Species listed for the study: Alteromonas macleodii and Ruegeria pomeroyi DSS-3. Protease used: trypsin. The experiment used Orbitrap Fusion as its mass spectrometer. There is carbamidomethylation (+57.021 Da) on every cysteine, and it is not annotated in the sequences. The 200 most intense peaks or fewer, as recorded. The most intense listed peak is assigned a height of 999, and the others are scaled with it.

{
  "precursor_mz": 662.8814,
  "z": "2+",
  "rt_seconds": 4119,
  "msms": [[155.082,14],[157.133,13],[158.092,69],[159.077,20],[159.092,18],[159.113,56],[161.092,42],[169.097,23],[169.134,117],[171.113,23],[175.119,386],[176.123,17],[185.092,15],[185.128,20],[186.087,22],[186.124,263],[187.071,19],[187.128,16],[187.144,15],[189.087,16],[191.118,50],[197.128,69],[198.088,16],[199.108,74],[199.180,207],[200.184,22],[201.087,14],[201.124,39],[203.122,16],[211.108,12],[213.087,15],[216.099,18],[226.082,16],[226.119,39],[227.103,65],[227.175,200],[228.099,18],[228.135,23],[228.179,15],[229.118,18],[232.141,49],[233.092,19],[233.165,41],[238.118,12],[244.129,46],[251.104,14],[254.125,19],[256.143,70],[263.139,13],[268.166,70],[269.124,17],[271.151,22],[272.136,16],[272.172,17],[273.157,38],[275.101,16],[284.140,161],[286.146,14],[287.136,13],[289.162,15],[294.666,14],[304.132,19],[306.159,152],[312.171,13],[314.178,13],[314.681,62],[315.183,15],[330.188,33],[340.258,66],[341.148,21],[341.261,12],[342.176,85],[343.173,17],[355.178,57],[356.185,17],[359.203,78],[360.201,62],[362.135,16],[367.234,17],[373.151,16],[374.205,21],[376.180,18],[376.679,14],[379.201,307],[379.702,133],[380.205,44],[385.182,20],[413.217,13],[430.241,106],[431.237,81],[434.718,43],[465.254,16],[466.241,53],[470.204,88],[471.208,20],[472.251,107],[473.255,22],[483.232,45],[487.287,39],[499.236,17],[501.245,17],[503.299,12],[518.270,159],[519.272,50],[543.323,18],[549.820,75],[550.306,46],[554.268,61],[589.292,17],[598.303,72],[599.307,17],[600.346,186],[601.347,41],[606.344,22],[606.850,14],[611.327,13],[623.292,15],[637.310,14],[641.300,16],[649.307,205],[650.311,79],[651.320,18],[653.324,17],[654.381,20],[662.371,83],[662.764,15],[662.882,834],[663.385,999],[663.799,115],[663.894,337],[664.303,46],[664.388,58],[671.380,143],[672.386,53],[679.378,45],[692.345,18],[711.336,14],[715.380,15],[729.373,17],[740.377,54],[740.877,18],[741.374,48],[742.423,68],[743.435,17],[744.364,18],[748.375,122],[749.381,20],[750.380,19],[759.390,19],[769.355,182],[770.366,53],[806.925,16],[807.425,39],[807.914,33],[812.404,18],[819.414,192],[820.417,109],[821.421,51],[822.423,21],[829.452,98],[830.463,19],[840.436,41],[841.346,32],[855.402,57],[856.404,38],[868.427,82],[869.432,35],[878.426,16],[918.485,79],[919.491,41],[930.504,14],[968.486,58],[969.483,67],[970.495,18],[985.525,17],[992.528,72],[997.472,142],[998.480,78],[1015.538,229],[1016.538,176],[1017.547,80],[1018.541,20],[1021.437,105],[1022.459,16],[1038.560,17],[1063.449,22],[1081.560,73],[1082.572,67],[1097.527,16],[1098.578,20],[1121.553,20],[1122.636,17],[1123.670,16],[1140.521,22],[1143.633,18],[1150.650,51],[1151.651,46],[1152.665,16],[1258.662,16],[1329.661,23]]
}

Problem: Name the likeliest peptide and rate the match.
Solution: IILIDERPAER (very strong, 99%)

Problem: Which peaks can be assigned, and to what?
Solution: 158.092 = y(1)-NH3, 175.119 = y(1), 176.123 = y(1) isotope, 199.180 = a(2), 200.184 = a(2) isotope, 227.175 = b(2), 228.179 = b(2) isotope, 286.146 = y(2)-H2O, 287.136 = y(2)-NH3, 314.681 = y(5)++, 315.183 = y(5)++ isotope, 340.258 = b(3), 341.261 = b(3) isotope, 379.201 = y(6)++, 379.702 = y(6)++ isotope, 380.205 = y(6)++ 2nd isotope, 472.251 = y(4), 473.255 = y(4) isotope, 606.344 = y(10)++, 606.850 = y(10)++ isotope, 611.327 = y(5)-NH3, 662.882 = parent++, 663.385 = parent++ isotope, 740.377 = y(6)-NH3, 741.374 = y(6)-NH3 isotope, 855.402 = y(7)-NH3, 856.404 = y(7)-NH3 isotope, 968.486 = y(8)-NH3, 969.483 = y(8)-NH3 isotope, 1081.560 = y(9)-NH3, 1082.572 = y(9)-NH3 isotope, 1098.578 = y(9), 1150.650 = b(10), 1151.651 = b(10) isotope
Likely co-fragmented peptide: TSGKPWADKPVAVMSAAGGR (3+), giving 189.087 = b(2), 232.141 = y(2), 289.162 = y(3), 360.201 = y(4), 374.205 = b(4), 431.237 = y(5), 518.270 = y(6), 649.307 = y(7), 748.375 = y(8), 819.414 = y(9), 918.485 = y(10), 1015.538 = y(11), 1143.633 = y(12), 1258.662 = y(13)